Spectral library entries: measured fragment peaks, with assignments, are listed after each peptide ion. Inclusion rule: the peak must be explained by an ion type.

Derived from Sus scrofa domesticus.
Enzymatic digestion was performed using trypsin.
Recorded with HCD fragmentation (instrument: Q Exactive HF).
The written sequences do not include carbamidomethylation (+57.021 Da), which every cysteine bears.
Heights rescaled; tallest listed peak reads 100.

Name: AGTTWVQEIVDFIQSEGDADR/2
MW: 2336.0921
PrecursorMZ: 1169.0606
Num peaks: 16
159.092 28 imm W
175.119 58 y1+
212.104 29 b3-H2O+
313.149 48 b4-H2O+
361.183 100 y3+
489.244 37 a5+
499.231 66 b5-H2O+
517.242 42 b5+
533.230 45 y5+
598.298 40 b6-H2O+
749.310 64 y7+
877.364 82 y8+
990.453 49 y9+
1137.514 71 y10+
1252.543 82 y11+
1351.603 91 y12+
ID confidence: 0.90